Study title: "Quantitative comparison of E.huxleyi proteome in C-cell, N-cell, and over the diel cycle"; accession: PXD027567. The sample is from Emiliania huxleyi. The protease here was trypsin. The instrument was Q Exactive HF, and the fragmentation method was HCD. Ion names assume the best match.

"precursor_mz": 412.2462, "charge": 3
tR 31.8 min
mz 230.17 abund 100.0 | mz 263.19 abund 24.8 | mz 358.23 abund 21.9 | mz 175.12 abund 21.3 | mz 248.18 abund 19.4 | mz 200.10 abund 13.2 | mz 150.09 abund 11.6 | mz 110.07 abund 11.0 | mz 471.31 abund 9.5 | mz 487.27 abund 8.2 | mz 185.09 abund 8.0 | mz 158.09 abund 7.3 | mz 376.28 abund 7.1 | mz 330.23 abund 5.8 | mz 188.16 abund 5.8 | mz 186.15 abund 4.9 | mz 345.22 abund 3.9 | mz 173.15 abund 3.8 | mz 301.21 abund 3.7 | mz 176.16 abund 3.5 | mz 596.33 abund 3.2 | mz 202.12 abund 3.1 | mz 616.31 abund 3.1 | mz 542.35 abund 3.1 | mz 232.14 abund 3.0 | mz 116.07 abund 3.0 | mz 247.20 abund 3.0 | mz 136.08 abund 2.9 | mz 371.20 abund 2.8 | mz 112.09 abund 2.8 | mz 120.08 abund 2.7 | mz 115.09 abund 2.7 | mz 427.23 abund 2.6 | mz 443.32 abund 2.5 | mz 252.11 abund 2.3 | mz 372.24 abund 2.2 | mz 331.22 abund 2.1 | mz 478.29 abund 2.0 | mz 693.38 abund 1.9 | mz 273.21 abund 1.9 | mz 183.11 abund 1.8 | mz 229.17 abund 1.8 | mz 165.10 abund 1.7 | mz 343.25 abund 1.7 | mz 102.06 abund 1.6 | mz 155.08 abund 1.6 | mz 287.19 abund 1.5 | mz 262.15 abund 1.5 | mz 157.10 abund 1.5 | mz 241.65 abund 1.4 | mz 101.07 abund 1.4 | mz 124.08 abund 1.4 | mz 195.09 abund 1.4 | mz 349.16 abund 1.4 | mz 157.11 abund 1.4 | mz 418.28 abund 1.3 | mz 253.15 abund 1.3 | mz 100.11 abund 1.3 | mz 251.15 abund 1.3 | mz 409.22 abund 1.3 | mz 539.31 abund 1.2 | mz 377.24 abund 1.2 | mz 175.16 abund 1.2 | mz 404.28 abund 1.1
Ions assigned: 230.17: whole tag, 358.23: b1, 175.12: y1, 110.07: Imm-H, 471.31: b2, 158.09: y1-NH3, 330.23: a1, 345.22: y3, 596.33: y6, 542.35: b3, 232.14: y2, 112.09: Imm-R-NH3, 443.32: a2, 252.11: int. GGH, 693.38: y7, 241.65: y4^2, 101.07: Imm-Q, 349.16: int. PGGH, 157.11: y1-H2O, 539.31: y5
Interpretation: (tmt)-QLAPGGHLGR, probability 0.99
Mods: a TMT 6/10/11-plex tag on the N-terminus
Elemental formula: C51[13C]4H92N17[15N]O14
Calculated mass: 1233.7145 Da
Matched intensity: 54%
Organism: Emiliania huxleyi
Neutral mass: 1233.717 Da
Order not shown by the fragments: none